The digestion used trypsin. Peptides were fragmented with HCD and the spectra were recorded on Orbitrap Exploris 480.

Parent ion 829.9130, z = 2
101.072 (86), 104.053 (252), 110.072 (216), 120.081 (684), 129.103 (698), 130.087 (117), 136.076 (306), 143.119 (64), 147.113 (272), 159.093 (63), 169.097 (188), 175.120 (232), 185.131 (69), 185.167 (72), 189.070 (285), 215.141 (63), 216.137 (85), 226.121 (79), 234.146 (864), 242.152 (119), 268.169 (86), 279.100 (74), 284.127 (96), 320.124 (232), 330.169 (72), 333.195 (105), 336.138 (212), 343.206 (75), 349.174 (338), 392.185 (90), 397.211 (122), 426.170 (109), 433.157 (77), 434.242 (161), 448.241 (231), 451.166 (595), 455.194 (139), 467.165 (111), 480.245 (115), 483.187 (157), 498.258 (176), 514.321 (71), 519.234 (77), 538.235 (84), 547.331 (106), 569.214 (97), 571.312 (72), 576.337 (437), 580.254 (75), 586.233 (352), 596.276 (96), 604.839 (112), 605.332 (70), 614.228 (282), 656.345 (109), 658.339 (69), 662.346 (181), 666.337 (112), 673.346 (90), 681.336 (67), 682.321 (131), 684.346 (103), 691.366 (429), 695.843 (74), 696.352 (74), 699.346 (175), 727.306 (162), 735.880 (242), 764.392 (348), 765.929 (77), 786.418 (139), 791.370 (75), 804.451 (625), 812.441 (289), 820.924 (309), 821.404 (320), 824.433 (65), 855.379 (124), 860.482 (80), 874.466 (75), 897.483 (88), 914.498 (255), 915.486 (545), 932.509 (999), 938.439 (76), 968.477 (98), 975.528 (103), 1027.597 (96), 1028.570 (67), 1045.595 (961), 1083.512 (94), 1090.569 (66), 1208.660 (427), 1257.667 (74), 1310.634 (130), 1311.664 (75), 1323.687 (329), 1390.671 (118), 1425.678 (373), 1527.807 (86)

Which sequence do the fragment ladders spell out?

Precursor m/z 829.9130 at 2+ works out to 1657.811 Da neutral mass.

Take water plus a proton (19.018) as the start and read the y series from the C-terminus:
y1 147.113: +128.095 = K
y2 234.146: +87.033 = S
y3 349.174: +115.028 = D
y4 448.241: +99.067 = V
y5 576.337: +128.096 = K
y6 691.366: +115.029 = D
y7 804.451: +113.085 = L/I
y8 932.509: +128.058 = Q
y9 1045.595: +113.086 = L/I
y10 1208.660: +163.065 = Y
y11 1323.687: +115.027 = D
Remaining mass between the last y ion and MH+: 335.13 = an open gap

With a proton (1.007) as the starting point, the b ladder from the N-terminus reads:
b2 189.070: +188.063 = a gap (could be G + M, or S + T, in either order)
b3 336.138: +147.068 = F
b4 451.166: +115.028 = D
b5 614.228: +163.062 = Y
b6 727.306: +113.078 = L/I
b7 855.379: +128.073 = Q
b(n) 1310.634: +455.255 = an open gap
b(n) 1425.678: +115.044 = D
Spacing between the final b ion and MH+ minus water: 215.13 = a gap (could be K + S, in either order)

Putting the steps together: [188.063 Da]FDYLQLDKVDSK. This is not a full sequence. Any L could be I.

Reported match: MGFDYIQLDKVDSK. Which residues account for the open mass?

188.063: MG, 188.062 by calculation
Whole peptide: calculated 1657.802 Da, measured 1657.811.

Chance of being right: 99%
Explained peaks:
ion	m/z
y1	147.11
y2	234.15
y3	349.17
y4	448.24
y5	576.34
y6	691.37
y7	804.45
y8	932.51
y9	1045.60
y10	1208.66
y10(2+)	604.84
y11	1323.69
y11(2+)	662.35
y12(2+)	735.88
y13(2+)	764.39
b2	189.07
b3	336.14
b4	451.17
b5	614.23
b6	727.31
b7	855.38
b11	1310.63
b12	1425.68
y1-18	129.10
y1-17	130.09
y2-18	216.14
y6-18	673.35
y8-18	914.50
y8-17	915.49
y9-17	1028.57
b4-18	433.16
a5	586.23
precursor-17(2+)	821.40
internal IQ	242.15
internal DY	279.10
internal GFD	320.12
internal DYI	392.19
internal FDY	426.17
internal GFDY	483.19
Q immonium	101.07
M immonium	104.05
F immonium	120.08
Y immonium	136.08